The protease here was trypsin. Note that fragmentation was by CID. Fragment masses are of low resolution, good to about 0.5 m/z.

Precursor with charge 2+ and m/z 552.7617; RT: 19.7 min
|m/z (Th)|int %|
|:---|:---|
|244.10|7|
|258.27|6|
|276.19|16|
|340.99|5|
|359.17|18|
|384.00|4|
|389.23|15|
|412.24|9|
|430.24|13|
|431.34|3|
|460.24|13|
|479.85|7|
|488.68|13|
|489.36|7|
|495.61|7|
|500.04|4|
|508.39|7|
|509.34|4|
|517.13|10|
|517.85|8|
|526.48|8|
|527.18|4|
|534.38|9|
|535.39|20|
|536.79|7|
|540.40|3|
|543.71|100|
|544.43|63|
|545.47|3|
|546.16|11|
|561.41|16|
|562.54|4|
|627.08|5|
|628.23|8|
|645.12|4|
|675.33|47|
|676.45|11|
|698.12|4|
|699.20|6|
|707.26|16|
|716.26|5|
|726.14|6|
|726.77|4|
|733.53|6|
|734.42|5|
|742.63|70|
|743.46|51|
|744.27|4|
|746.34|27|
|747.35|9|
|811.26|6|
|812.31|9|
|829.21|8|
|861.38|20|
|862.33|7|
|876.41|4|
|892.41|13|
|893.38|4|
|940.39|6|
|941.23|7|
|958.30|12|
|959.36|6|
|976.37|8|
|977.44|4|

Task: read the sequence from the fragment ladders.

The precursor has m/z 552.7617 and charge 2+, which gives a neutral mass of 1103.509 Da.

y ladder (C-terminus first), start = water + proton (19.018):
y2 276.19: +257.17 = a gap that fits A + W, or E + K/Q, or R + T (order open)
y3 389.23: +113.04 = L/I
y4 460.24: +71.01 = A
y5 561.41: +101.17 = T
y6 675.33: +113.92 = N
y7 746.34: +71.01 = A
y8 861.38: +115.04 = D
y9 976.37: +114.99 = D
From the last y ion to the whole peptide (MH+): 128.15 = a gap that fits K/Q, or A + G (order open)

b series | from N-terminus | start H+ (1.007):
b 244.10: +243.09 = a gap that fits D + K/Q, or E + N, or G + W, or R + S (order open)
b 359.17: +115.07 = D
b 430.24: +71.07 = A
b 645.12: +214.88 = a gap that fits K/Q + S, or N + T (order open)
b 716.26: +71.14 = A
b 829.21: +112.95 = L/I
b 958.30: +129.09 = E
How far from the last b ion to MH+ minus water? 128.21 = K/Q

Partial sequence: <gap 128.15>DDANTALE(K/Q). Mass does not tell L from I, so L stands for either.

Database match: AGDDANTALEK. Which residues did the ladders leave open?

Gap 128.15 -> AG (128.059)
Total: 1103.509 Da calculated, 1103.509 Da from the precursor.

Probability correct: 99%
Assignments: 244.10 = b3, 276.19 = y2, 340.99 = b4-H2O, 359.17 = b4, 389.23 = y3, 412.24 = b5-H2O, 430.24 = b5, 460.24 = y4, 488.68 = y9++, 517.13 = y10++, 527.18 = b6-NH3, 543.71 = p-H2O++, 561.41 = y5, 562.54 = y5 M+1, 628.23 = b7-NH3, 645.12 = b7, 675.33 = y6, 676.45 = y6 M+1, 699.20 = b8-NH3, 716.26 = b8, 746.34 = y7, 747.35 = y7 M+1, 811.26 = b9-H2O, 812.31 = b9-NH3, 829.21 = b9, 861.38 = y8, 862.33 = y8 M+1, 940.39 = b10-H2O, 958.30 = b10, 976.37 = y9, 977.44 = y9 M+1